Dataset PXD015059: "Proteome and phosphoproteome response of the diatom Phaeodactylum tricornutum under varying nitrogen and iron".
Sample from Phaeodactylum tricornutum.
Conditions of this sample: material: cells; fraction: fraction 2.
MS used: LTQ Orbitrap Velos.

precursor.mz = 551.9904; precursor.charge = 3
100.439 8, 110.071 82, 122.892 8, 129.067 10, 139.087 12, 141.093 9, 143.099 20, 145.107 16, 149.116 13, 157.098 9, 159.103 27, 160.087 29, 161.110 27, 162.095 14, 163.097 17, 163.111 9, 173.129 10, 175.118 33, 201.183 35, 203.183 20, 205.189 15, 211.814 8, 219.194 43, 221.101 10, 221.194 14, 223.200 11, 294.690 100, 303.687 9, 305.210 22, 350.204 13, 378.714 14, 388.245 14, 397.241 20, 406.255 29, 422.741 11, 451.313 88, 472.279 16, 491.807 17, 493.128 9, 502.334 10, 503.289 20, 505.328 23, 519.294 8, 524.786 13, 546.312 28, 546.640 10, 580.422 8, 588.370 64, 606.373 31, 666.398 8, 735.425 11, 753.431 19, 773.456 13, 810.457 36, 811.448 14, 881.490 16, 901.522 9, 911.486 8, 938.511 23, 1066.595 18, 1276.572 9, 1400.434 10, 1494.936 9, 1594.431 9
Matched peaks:
451.313,y1 +K[+304.2054]
588.370,y2 +H
294.690,y2^2+
773.456,y4 +GQ
422.741,y5^2+ +A
901.522,y6 +G
524.786,y7^2+ +F
406.255,b1 +[+304.2054]-T
505.328,b2 +V
606.373,b3 +T
753.431,b4 +F
810.457,b5 +G
881.490,b6 +A
938.511,b7 +G
1066.595,b8 +Q
350.204,y3-17^2+
378.714,y4-17^2+
735.425,b4-18
546.312,precursor-17^3+
129.067,int GA
110.071,imm. H
305.210,whole tag
546.640,precursor-17^3+ isotope
811.448,b5 isotope
ID: [+304.2054]-TVTFGAGQHK[+304.2054]
Est. probability: 99%
Close rivals: none close
Theoretical neutral mass: 1652.9460 Da
Error: +2.1 ppm
Matched intensity: 54%
Bond coverage: 9 of 9
Neutral mass: 1652.949 Da
Order not shown by the fragments: none